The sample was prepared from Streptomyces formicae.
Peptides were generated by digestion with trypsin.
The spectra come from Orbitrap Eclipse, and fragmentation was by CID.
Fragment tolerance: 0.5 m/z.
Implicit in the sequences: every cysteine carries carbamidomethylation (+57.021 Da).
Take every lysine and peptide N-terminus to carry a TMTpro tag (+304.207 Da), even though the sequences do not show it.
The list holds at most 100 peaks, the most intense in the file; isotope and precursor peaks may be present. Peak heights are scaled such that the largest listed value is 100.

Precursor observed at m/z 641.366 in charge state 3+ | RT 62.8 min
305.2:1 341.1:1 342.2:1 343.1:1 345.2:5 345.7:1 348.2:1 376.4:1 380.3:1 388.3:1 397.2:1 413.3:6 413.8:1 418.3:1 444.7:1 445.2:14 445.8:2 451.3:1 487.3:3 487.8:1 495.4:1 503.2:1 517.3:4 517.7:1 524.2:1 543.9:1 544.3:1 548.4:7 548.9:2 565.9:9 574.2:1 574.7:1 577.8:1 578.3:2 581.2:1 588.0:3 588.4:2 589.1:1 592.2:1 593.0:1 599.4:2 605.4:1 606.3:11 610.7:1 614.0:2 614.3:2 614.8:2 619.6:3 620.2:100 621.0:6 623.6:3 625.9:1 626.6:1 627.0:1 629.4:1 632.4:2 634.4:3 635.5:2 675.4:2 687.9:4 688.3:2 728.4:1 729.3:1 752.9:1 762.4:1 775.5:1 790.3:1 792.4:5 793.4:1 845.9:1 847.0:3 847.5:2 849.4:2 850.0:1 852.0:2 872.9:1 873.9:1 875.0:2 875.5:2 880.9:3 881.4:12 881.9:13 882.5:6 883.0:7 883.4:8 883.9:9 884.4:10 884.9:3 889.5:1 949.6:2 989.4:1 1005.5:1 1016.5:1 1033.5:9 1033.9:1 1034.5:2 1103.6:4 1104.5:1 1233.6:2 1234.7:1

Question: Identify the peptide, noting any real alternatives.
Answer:
#1 RLDGTWPPM[+15.9949]PK: 99%

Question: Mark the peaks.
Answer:
345.2: b3^2+
445.2: y5^2+
517.3: b6^2+
548.4: y2
565.9: b7^2+
687.9: b9^2+
792.4: y4
793.4: y4 isotope
1033.5: b6

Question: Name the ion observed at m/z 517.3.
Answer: It is b6^2+ at m/z 517.3: the first 6 residues (RLDGTW), charge 2+.

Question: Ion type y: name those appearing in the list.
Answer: y2, y4 and y5.

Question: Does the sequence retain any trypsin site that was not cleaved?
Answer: Missed sites: 1, after R1.

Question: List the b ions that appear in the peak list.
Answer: b3, b6, b7 and b9.